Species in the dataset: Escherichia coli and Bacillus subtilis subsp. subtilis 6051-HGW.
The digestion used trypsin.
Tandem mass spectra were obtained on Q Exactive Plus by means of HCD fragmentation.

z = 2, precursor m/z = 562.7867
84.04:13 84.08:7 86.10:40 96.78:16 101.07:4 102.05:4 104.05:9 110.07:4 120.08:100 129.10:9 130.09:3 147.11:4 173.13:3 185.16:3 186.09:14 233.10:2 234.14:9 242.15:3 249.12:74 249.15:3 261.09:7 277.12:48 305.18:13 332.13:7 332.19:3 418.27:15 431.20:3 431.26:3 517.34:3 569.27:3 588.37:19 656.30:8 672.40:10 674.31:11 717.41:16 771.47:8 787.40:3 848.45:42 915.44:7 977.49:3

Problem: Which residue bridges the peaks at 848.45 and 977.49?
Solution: Gap 129.04: glutamate (E), residue mass 129.04.

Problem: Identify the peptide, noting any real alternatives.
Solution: FEMEAVLASK
Estimated confidence: 0.99
Could also be: n/a

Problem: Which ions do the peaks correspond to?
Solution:
  147.11 y1+
  234.14 y2+
  305.18 y3+
  418.27 y4+
  517.34 y5+
  588.37 y6+
  717.41 y7+
  848.45 y8+
  977.49 y9+
  277.12 b2+
  129.10 y1-H2O+
  130.09 y1-NH3+
  249.12 a2+
  233.10 int EM-CO
  261.09 int EM
  332.13 int MEA
  431.20 int MEAV
  84.04 imm E-H2O
  84.08 imm K-NH3
  86.10 imm L/I
  102.05 imm E
  104.05 imm M
  120.08 imm F

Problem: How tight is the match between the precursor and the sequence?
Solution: theoretical_mz=562.7864; error=+0.4 ppm.

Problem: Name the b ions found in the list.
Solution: b2.

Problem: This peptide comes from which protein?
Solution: Putative peroxiredoxin YkuU (ykuU, O34564, Bacillus subtilis), residues 13 to 22.

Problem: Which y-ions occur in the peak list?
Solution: y1, y2, y3, y4, y5, y6, y7, y8 and y9.